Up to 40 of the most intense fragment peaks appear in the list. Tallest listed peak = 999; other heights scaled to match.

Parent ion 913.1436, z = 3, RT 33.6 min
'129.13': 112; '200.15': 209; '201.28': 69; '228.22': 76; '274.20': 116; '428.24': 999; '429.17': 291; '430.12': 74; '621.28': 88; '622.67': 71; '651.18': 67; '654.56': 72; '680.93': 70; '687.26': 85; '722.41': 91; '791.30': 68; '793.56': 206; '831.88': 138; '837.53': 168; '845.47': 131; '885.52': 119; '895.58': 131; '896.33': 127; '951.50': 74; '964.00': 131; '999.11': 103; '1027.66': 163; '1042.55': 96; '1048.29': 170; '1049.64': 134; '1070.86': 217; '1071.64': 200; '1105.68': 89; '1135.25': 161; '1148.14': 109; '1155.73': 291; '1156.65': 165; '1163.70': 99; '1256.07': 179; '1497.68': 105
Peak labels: 200.15 -> a2+, 228.22 -> b2+, 274.20 -> y2+, 428.24 -> y4+, 429.17 -> y4+ isotope, 837.53 -> y8-NH3+ or y23+++, 951.50 -> y9+, 1049.64 -> b10+, 1070.86 -> y20++, 1155.73 -> b21++, 1256.07 -> y23++
Top hit: NINQQSGAHVELQRNPPPITDPGVR, probability 0.90
Chemical formula: C116H189N39O38; Calculated mass: 2736.4056 Da; Cleavages seen: 6 of 24; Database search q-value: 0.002; Source protein: Far upstream element-binding protein 3 (fubp3.L, A0A8J1LFS0); Residues: 380-404; Observed mass: 2736.409 Da; Order not fixed by the main ion series: N1-I2, N3-Q5, S6-V10, E11-P16, P17-D21, P22-G23, V24-R25

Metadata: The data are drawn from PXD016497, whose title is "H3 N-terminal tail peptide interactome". The analysed material came from Xenopus laevis. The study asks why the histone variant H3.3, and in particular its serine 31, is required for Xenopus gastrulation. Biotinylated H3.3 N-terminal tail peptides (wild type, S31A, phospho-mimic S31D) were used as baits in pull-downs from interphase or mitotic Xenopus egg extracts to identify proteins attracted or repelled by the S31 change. Recorded for this sample: material: egg extract; extract: biotinylated H3.3 N-terminal tail peptide pull-down, streptavidin beads. Enzymatic digestion was performed using trypsin. Instrument = Orbitrap Fusion; fragmentation = HCD. MS2 resolution: low (0.5 m/z tolerance).